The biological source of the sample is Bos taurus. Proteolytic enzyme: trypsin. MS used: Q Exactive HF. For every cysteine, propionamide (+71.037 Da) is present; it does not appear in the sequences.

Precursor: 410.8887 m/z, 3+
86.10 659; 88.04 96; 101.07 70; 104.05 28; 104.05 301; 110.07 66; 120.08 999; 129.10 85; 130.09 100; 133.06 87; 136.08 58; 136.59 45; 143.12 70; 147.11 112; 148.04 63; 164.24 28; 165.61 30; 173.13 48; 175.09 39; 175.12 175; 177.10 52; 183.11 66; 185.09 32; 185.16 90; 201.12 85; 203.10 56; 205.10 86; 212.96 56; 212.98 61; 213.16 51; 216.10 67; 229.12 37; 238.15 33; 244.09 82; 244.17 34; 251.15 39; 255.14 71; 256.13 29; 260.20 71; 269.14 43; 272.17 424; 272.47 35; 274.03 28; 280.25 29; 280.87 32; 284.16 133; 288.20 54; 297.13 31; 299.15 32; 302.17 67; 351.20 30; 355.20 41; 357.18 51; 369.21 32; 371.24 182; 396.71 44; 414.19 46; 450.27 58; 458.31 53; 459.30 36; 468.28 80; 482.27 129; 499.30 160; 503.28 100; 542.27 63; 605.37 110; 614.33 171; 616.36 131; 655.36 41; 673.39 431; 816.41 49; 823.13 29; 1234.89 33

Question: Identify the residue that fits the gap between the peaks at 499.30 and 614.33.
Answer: A residue mass of 115.03, that of aspartate (D), matches the observed gap of 115.03.

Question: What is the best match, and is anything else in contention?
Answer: TTVLAMDQVPR
Confidence: firm, 99%
Runners-up: -

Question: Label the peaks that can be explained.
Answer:
- immonium L/I, 86.10
- immonium D, 88.04
- immonium Q, 101.07
- immonium M, 104.05
- y(2)^2, 136.59
- y(1), 175.12
- b(2)-H2O, 185.09
- b(2), 203.10
- y(2)-NH3, 255.14
- y(2), 272.17
- b(3)-H2O, 284.16
- y(5)-NH3^2, 299.15
- b(3), 302.17
- y(3), 371.24
- b(5)-H2O, 468.28
- y(4)-NH3, 482.27
- y(4), 499.30
- y(5), 614.33
- y(7), 816.41

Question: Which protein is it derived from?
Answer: NAD(P) transhydrogenase, mitochondrial (NNT, P11024), residues 172 to 182.

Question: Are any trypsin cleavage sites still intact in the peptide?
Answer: Zero.